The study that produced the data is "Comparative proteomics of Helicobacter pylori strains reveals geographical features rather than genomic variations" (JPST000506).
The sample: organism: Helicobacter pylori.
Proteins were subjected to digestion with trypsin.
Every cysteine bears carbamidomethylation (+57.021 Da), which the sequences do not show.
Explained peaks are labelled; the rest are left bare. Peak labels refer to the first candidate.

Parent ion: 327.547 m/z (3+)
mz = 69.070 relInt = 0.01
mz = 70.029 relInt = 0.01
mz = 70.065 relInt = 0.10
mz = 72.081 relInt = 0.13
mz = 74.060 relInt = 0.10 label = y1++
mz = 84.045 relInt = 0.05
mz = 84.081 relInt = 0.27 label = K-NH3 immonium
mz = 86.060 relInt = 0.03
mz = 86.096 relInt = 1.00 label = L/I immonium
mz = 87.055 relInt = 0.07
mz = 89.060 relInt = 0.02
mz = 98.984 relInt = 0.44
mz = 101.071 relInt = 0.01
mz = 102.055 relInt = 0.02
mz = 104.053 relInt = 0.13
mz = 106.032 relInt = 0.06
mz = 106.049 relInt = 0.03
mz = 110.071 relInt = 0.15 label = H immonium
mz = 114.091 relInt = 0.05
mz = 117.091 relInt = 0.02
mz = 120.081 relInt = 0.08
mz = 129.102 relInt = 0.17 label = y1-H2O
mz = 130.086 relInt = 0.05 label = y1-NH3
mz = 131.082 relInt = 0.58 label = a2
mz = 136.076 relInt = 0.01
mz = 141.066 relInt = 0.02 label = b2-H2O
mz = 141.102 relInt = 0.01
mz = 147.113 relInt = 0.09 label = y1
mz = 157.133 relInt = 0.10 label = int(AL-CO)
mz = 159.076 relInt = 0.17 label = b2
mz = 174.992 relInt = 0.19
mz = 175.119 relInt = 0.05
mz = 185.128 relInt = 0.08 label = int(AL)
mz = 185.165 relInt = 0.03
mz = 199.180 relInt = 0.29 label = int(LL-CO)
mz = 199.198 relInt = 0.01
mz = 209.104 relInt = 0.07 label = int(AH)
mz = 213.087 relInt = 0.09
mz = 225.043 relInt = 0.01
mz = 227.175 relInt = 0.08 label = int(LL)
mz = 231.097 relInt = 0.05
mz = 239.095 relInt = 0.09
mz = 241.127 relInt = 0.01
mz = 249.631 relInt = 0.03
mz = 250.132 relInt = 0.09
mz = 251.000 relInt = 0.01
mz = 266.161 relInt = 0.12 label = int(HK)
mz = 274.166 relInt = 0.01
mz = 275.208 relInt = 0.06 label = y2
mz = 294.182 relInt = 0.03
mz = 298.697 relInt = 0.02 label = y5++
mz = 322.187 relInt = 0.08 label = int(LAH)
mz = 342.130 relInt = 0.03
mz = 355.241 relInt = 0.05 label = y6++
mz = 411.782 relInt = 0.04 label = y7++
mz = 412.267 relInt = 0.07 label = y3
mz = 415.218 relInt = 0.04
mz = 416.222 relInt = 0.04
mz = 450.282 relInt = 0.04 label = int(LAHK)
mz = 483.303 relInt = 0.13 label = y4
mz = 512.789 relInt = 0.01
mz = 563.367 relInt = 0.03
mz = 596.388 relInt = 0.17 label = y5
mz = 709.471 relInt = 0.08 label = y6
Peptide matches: {"SALLLAHKK": "50%", "SAILLAHKK": "50%"}
Mass alone cannot separate the I and L versions.
Measured neutral mass: 979.619 Da